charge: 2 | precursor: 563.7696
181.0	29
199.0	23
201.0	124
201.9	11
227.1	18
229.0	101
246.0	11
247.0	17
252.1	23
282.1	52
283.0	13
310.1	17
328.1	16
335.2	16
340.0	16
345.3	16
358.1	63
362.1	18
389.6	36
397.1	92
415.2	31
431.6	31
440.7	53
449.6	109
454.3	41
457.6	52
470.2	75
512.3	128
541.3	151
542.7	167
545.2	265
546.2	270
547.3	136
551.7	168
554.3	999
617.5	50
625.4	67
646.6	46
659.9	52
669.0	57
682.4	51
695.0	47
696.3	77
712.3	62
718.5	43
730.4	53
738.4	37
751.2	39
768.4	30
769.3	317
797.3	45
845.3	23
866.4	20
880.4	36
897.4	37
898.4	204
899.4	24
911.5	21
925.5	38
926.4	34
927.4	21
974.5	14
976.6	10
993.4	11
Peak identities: 181.0: y1, 282.1: y2, 625.4: y5, 769.3: y7, 898.4: y8, 449.6: y8 2+, 229.0: b2, 358.1: b3, 415.2: b4, 730.4: b7, 845.3: b8, 880.4: y8-H2O, 993.4: y9-H2O, 201.0: a2, 397.1: y3 or b4-H2O, 554.3: prec-H2O 2+, 899.4: y8 13C
Proposed peptide: DLEGSDIDTR(+6.02)
Probability: 99%
Backbone bonds with an ion: 7 of 9; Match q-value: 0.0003; Species: Homo sapiens; Order taken from the database: D1-L2, D6-I7

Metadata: The biological source of the sample is Homo sapiens. Sample details: strain: Flp-In T-REx 293; material: cells; time: 3 h induction. The proteins underwent trypsin digestion. Mass spectrometer used: LTQ Orbitrap Elite. MS2 resolution: low (0.5 m/z tolerance).